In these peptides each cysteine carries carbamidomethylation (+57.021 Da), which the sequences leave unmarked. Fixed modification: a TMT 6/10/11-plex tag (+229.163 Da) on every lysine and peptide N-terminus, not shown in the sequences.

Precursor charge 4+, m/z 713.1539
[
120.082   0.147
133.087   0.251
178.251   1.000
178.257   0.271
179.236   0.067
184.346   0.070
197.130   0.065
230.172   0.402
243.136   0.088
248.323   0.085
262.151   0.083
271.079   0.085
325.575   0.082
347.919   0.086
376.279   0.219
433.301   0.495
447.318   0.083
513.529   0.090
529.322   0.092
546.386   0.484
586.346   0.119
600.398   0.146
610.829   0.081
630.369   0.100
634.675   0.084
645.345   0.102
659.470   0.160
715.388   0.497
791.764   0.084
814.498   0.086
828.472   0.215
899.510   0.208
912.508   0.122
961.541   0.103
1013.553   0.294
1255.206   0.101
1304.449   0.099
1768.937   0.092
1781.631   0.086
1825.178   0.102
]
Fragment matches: cleaved tag (230.172) | y1 (376.279) | y2 (433.301) | b3 (529.322) | y3 (546.386) | b4 (586.346) | y4 (659.470) | b5 (715.388) | b6 (828.472) | b7 (899.510) | b8 (1013.553)
Proposed peptides: {"DAIGEIANISM[Oxidation]GTAATTLSQLLGK": "probable"}
PTMs: oxidation on M11 | Calculated monoisotopic mass: 2848.5622 Da | Backbone bonds with an ion: 10 of 23 | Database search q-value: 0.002 | Protein: CheC, inhibitor of MCP methylation / FliN fusion protein (Dhaf_4142, B8FTQ8) | Position in protein: 39-62 | Measured neutral mass: 2848.586 Da | Order taken from the database: D1-I3, I9-Q20

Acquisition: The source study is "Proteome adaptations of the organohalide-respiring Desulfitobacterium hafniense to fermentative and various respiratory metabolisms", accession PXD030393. The sample analysed here came from Desulfitobacterium hafniense DCB-2. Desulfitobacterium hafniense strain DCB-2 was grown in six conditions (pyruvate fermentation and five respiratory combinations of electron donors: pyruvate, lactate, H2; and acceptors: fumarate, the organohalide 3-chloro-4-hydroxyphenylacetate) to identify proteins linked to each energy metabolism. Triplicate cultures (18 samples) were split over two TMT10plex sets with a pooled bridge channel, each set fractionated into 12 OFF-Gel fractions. Experimental condition: strain: DCB-2; material: cells; extract: OFF-Gel peptide fraction; fraction: 01. Digestion enzyme: trypsin. Instrument and fragmentation method: Orbitrap Fusion Lumos, HCD.